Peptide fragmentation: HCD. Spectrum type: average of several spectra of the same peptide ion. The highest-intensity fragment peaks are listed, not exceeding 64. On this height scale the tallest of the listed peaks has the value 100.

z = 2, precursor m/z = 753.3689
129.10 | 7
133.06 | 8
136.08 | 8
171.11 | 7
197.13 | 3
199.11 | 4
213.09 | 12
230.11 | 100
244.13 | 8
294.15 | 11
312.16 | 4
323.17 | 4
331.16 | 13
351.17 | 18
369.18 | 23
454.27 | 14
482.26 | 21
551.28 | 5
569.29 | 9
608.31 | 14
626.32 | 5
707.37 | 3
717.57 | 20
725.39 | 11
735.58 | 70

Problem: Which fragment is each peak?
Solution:
  230.11 y2
  369.18 b4
  482.26 b5
  351.17 b4-H2O
  608.31 b7-H2O
  454.27 a5
  331.16 y3
  213.09 y2-NH3
  725.39 b8
  294.15 b3-H2O
  569.29 b6
  133.06 y1
  244.13 internal SGV
  136.08 immonium Y
  171.11 internal GL
  626.32 b7
  551.28 b6-H2O
  312.16 b3
  199.11 internal TP
  707.37 b8-H2O
  197.13 a2

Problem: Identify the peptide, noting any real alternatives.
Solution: Q[Gln->pyro-Glu]LSGLSGVVMGYTPN
Certainty: very high
Close rivals: none

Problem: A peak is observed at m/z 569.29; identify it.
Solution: Ion: b6. m/z: 569.29. Corresponds to the first 6 residues (QLSGLS), charge 1+.

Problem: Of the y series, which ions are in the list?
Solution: y1, y2 and y3.

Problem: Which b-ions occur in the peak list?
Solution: b3, b4, b5, b6, b7 and b8.